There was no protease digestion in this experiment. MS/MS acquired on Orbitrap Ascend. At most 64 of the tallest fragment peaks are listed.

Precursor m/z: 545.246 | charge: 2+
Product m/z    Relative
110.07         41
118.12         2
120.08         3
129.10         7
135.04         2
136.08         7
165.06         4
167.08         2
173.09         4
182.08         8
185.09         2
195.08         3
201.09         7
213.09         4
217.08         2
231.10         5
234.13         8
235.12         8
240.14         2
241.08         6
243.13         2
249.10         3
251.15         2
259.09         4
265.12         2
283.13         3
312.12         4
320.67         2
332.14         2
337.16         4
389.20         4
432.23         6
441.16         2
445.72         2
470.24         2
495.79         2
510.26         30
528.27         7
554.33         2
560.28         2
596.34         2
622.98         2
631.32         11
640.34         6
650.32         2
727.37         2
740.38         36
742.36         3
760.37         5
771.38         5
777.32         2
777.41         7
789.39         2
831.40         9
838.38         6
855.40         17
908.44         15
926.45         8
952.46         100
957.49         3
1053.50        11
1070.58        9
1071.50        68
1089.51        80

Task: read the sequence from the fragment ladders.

From precursor m/z 545.246 and charge 2+, the neutral mass comes to 1088.477 Da.

y series, reading in from the C-terminus, initial value water plus a proton (19.018):
y1 182.08: +163.06 = Y
y3 432.23: +250.15 = a mass that would fit H + L/I
y4 560.28: +128.05 = Q
y5 631.32: +71.04 = A
y6 760.37: +129.05 = E
y7 831.40: +71.03 = A
What remains between the final y ion and the whole peptide (MH+)? 258.08 = a mass that would fit E + E

Sequence with mass gaps: [gap 258.08]AEAQ[gap 250.15]Y.

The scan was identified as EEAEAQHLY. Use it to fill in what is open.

258.08 Da is EE, whose residues add up to 258.085.
250.15 Da is HL, whose residues add up to 250.143.
Total: 1088.477 Da calculated, 1088.477 Da from the precursor.

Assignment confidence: very high
Fragment annotation:
110.07 imm. H
136.08 imm. Y
182.08 y1
231.10 a2
241.08 b2-18
259.09 b2
312.12 b3-18
432.23 y3
441.16 b4-18
560.28 y4
631.32 y5
742.36 y6-18
760.37 y6
777.32 b7-18
831.40 y7
Probable co-eluting peptide: HPDSRAIMY, 2+, precursor 545.26. Ions: b2 235.12, y6 740.38, y7 855.40, b8 908.44, y8 952.46